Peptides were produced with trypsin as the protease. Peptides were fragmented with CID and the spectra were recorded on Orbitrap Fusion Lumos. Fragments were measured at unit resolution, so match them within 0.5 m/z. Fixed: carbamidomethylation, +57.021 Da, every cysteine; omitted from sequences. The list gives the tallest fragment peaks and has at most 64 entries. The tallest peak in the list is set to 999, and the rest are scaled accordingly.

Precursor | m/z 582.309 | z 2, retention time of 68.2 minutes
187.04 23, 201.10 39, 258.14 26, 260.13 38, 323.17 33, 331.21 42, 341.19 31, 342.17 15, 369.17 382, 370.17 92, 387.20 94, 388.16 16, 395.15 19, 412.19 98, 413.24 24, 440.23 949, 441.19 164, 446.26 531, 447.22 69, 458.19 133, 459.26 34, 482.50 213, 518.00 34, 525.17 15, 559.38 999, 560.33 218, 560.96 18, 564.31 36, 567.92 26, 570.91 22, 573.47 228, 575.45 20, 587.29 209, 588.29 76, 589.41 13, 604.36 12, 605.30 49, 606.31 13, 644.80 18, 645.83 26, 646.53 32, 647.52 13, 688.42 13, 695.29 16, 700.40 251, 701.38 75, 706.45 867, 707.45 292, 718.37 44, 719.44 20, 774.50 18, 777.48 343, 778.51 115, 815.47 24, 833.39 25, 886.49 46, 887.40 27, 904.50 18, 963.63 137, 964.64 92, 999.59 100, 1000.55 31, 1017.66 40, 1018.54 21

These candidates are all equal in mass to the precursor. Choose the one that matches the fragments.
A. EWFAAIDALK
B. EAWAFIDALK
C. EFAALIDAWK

B, that is, EAWAFIDALK. The matched b and y ions number 11 for A, 17 for B and 4 for C.

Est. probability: 0.99
Explained peaks: 201.10 [b(2)]; 260.13 [y(2)]; 331.21 [y(3)]; 369.17 [b(3)-18]; 370.17 [b(3)-18 isotope]; 387.20 [b(3)]; 388.16 [b(3) isotope]; 440.23 [b(4)-18]; 441.19 [b(4)-18 isotope]; 446.26 [y(4)]; 447.22 [y(4) isotope]; 458.19 [b(4)]; 459.26 [b(4) isotope]; 482.50 [y(8)^2+]; 518.00 [y(9)^2+]; 559.38 [y(5)]; 560.33 [y(5) isotope]; 573.47 [prec-18^2+]; 587.29 [b(5)-18]; 605.30 [b(5)]; 606.31 [b(5) isotope]; 688.42 [y(6)-18]; 700.40 [b(6)-18]; 706.45 [y(6)]; 707.45 [y(6) isotope]; 718.37 [b(6)]; 719.44 [b(6) isotope]; 777.48 [y(7)]; 778.51 [y(7) isotope]; 815.47 [b(7)-18]; 833.39 [b(7)]; 886.49 [b(8)-18]; 887.40 [b(8)-18 isotope]; 963.63 [y(8)]; 964.64 [y(8) isotope]; 999.59 [b(9)-18]; 1000.55 [b(9)-18 isotope]